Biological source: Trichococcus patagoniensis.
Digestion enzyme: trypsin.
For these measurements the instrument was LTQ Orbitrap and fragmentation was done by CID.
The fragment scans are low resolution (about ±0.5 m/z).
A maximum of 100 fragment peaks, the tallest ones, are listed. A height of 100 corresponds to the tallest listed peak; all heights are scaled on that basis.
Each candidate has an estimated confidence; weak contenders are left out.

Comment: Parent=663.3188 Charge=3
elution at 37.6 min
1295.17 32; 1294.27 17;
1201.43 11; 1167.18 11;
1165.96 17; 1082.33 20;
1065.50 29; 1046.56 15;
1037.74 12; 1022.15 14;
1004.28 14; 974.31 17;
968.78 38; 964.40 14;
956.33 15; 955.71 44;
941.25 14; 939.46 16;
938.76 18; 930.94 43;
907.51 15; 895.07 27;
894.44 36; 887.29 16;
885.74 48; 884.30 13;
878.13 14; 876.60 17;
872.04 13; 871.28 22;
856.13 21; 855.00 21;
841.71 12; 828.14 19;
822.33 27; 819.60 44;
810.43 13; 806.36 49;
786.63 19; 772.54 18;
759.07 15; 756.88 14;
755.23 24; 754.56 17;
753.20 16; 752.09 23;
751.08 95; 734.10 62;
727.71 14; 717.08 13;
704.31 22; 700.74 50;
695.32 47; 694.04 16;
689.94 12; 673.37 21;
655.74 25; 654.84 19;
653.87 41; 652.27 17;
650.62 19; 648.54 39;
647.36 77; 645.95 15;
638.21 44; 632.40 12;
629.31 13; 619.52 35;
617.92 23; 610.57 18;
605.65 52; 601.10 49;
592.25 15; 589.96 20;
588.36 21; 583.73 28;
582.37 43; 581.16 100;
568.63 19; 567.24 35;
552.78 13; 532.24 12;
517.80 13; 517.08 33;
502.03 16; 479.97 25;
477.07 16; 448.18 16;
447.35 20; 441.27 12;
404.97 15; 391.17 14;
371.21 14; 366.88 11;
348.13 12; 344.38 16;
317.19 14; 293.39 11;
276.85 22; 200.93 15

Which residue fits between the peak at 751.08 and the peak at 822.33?
The difference is 71.25, which corresponds to alanine (A), residue mass 71.04.

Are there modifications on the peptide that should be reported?
Yes. Modification entry: oxidation on M6 and oxidation on M16.

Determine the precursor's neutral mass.
Take the m/z, subtract 1.00728, multiply what remains by 3, and you get 1986.935 Da.

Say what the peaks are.
581.16 is y5, 751.08 is y7 +GI, 822.33 is y8 +A, 517.08 is y10++ +PL, 567.24 is y11++ +T, 786.63 is y15++, 894.44 is y17++ +DT, 956.33 is b9, 583.73 is b11++ +PL, 619.52 is b12++ +A, 704.31 is b14++ +GI, 907.51 is b18++, 695.32 is b14-H2O++, 819.60 is b16-H2O++, 752.09 is y7 13C

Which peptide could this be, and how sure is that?
SIDTSM(ox)GFTPLAGITM(ox)GTR
Reliability: 0.99